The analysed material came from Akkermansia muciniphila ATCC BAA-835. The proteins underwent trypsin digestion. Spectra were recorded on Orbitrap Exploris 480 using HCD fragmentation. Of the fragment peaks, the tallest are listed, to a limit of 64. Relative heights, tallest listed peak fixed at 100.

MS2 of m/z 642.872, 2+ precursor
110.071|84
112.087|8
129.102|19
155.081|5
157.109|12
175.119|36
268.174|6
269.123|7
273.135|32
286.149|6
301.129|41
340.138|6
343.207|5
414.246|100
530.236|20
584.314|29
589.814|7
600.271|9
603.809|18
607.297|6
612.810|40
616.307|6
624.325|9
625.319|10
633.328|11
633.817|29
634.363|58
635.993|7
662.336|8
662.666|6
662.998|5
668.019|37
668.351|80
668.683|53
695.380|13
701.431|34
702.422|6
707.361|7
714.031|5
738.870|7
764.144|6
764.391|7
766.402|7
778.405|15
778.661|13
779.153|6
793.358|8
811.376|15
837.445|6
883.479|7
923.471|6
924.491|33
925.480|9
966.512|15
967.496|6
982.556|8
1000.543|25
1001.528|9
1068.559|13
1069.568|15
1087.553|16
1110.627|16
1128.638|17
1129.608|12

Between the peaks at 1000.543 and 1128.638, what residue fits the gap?
Gap 128.095: lysine (K), residue mass 128.095.

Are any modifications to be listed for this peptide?
Negative.

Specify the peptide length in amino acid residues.
The peptide is 11 residues long.

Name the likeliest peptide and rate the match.
RKPSDSVIVQR
How sure: firm, 99%
Also possible: none in contention

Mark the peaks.
112.09 is R-NH3 immonium; 157.11 is y1-H2O; 175.12 is y1; 268.17 is b2-NH3; 286.15 is y2-NH3; 584.31 is b5; 634.36 is parent-NH3^2+; 701.43 is y6; 1000.54 is y9; 1110.63 is b10; 1128.64 is y10